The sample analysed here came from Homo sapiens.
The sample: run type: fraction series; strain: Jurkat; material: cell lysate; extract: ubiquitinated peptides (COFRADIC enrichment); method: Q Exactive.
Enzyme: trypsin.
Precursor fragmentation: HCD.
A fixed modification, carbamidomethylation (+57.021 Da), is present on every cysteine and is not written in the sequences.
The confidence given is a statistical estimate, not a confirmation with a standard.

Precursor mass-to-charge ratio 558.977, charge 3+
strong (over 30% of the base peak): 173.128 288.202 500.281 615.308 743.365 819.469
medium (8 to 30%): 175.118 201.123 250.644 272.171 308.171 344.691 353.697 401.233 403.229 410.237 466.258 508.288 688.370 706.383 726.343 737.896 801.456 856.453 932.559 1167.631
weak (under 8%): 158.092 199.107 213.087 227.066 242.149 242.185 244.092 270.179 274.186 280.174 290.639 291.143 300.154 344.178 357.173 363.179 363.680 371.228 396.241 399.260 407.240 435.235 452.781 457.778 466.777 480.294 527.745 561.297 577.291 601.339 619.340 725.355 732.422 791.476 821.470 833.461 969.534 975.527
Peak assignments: y1 175.118 | y2 288.202 | y3 403.229 | y4 500.281 | y4++ 250.644 | y5 615.308 | y6 743.365 | y7 856.453 | y8 969.534 | y10 1167.631 | b3 371.228 | b4 508.288 | b6 706.383 | b6++ 353.697 | b7 819.469 | b7++ 410.237 | b8 932.559 | b8++ 466.777 | y1-NH3 158.092 | y6-H2O 725.355 | y6-NH3 726.343 | y6-H2O++ 363.179 | b6-H2O 688.370 | b6-H2O++ 344.691 | b7-H2O 801.456 | b7-H2O++ 401.233 | b8-H2O++ 457.778 | a4 480.294 | a7 791.476 | internal-PT 199.107 | internal-DP 213.087 | internal-LQ 242.149 | internal-QD 244.092 | internal-LQD 357.173
Peptide: (ac)-TVKHPTLLQDPDLR, probability 0.90; or TVK(ac)HPTLLQDPDLR, probability 0.05
Positional isomers that this scan does not fully resolve.
Molecular formula: C74H123N21O23; Calculated mass: 1673.9101 Da; Share of listed intensity explained: 75%; Cleavages seen: 10 of 13; Species: Homo sapiens; Precursor neutral mass: 1673.909 Da